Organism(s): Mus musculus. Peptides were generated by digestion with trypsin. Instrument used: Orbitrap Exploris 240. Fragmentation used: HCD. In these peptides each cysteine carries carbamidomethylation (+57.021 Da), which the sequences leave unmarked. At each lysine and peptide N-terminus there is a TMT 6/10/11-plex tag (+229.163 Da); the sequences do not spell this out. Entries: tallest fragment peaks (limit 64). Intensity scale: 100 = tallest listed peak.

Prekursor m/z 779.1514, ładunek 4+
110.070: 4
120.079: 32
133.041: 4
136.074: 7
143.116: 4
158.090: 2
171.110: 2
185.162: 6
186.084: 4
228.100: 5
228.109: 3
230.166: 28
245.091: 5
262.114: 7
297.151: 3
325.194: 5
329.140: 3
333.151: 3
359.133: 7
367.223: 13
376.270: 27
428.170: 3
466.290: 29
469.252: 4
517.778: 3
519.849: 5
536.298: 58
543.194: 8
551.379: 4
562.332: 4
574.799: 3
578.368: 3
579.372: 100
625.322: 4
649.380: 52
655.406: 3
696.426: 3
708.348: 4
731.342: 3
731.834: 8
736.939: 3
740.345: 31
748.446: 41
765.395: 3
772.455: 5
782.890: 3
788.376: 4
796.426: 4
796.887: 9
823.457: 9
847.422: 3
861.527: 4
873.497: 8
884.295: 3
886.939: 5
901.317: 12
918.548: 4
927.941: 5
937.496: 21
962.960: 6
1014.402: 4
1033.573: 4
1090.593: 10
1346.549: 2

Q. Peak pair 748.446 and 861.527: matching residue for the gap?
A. Taking the difference yields 113.081, in agreement with leucine or isoleucine (L/I), residue mass 113.084.

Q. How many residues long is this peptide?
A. 24 residues in total.

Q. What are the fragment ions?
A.
ion	m/z
y1	376.27
y2	536.30
y3	649.38
y3²⁺	325.19
y4	748.45
y5	861.53
y6	918.55
y7	1033.57
y8	1090.59
b1	367.22
b2	466.29
b3	579.37
b5	823.46
b6	937.50
b6²⁺	469.25
b7²⁺	517.78
b8²⁺	574.80
b9²⁺	625.32
b11²⁺	740.35
b12²⁺	796.89
b15²⁺	962.96
b6-CH4SO	873.50
b11-H2O²⁺	731.34
b11-NH3²⁺	731.83
b12-NH3²⁺	788.38
a3	551.38
internal-AV-CO	143.12
internal-NA-CO	158.09
internal-AV	171.11
internal-NA	186.08
internal-PM(ox)	245.09
internal-FN	262.11
internal-VGDG	329.14
internal-FNA	333.15
internal-PM(ox)N	359.13
internal-PNTD	428.17
internal-PNTDD	543.19
H immonium	110.07
F immonium	120.08
C(cam) immonium	133.04
intact tag	230.17

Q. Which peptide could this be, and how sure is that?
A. HVIPM(ox)NPNTDDLFNAVGDGIVLCK, 99%

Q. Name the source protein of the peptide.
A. Plastin-2 (Lcp1, Q61233), residues 142 to 165.